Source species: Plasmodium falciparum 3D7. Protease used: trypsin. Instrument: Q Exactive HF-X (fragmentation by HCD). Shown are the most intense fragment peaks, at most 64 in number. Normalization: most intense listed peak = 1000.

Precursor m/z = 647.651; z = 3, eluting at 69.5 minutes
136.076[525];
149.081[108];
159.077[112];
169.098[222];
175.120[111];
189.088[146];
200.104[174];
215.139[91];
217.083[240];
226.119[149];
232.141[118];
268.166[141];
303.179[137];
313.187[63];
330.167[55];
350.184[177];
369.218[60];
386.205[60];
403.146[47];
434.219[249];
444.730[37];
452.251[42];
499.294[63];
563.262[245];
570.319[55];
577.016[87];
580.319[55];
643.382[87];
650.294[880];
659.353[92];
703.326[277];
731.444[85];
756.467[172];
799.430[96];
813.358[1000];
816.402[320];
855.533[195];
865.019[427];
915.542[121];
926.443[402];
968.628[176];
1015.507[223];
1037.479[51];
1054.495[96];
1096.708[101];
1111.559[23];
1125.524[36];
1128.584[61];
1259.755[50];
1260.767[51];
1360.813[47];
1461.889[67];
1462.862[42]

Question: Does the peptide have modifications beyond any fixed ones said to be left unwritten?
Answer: No reportable modification.

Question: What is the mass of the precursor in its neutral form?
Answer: 1939.931 Da = 3 × (m/z − 1.00728).

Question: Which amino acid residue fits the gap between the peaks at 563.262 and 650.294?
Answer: A gap of 87.032 fits serine (S), residue mass 87.032.

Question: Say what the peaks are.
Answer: 175.120 = y1 +R, 232.141 = y2 +G, 303.179 = y3 +A, 434.219 = y4 +M, 563.262 = y5 +E, 650.294 = y6 +S, 813.358 = y7 +Y, 926.443 = y8 +L, 1054.495 = y9 +Q, 217.083 = b2 +DT, 703.326 = b7, 1015.507 = b10 +IAQ, 1128.584 = b11 +L, 1037.479 = y9-NH3, 1111.559 = b11-NH3, 189.088 = a2, 200.104 = AQ internal, 313.187 = IAQ internal, 386.205 = KEGA internal, 136.076 = immonium Y

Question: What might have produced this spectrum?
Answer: DTTKEGAIAQLYSEMAGR [99%]

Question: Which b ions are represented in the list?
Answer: b2, b7, b10 and b11.

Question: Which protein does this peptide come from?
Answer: 60S ribosomal protein L18a (PF3D7_1341200, Q8IDS6), residues 105 to 122.